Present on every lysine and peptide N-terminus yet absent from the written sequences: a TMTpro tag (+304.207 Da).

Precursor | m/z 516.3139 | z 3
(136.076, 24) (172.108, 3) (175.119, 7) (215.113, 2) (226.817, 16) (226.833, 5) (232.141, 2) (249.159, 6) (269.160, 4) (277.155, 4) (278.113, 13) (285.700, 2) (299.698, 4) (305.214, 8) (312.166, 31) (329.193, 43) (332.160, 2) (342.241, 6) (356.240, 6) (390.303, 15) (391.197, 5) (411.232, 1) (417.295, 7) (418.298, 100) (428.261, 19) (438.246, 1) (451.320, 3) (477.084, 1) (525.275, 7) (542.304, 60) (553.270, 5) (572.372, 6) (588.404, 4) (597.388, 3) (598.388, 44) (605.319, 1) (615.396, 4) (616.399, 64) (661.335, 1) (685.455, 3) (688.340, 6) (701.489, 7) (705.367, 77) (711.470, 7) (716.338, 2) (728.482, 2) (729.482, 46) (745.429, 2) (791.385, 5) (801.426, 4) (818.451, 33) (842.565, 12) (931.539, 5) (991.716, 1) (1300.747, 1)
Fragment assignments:
136.08	immonium Y
175.12	y1
215.11	y2-NH3
232.14	y2
249.16	internal-LY-CO
277.16	internal-LY
278.11	internal-YN
305.21	whole tag
312.17	y3-NH3
329.19	y3
390.30	a1
391.20	internal-LYN
411.23	y4-NH3
418.30	b1
428.26	y4
525.28	y5-NH3
542.30	y5
588.40	a3
598.39	b3-H2O
616.40	b3
688.34	y6-NH3
701.49	a4
705.37	y6
711.47	b4-H2O
729.48	b4
801.43	y7-NH3
818.45	y7
842.57	b5
931.54	y8
Potential peptides:
1) IPTILYNVPGR, 85%
2) IPTLLYNVPGR, 10%
The I/L forms fit the peaks equally well.
Elemental formula: C66[13C]7H120N16[15N]2O18 | Theoretical neutral mass: 1545.9204 Da | Error: -0.3 ppm | Intensity explained: 87% | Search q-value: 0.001 | Protein match: 4-hydroxy-tetrahydrodipicolinate synthase (dapA, Q6MRM9) | Residues: 129-139 | Organism: Bdellovibrio bacteriovorus | Observed mass: 1545.920 Da | Order not shown by the fragments: P2-T3

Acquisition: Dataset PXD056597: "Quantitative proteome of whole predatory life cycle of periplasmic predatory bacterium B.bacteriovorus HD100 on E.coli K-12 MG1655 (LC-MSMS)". The sample was sourced from Bdellovibrio bacteriovorus HD100. Sample conditions: strain: HD100 and K-12 MG1655; material: cell pellet; genotype: wild type; medium: Ca/HEPES buffer. Digested with trypsin. Analysis was carried out on Orbitrap Fusion Lumos.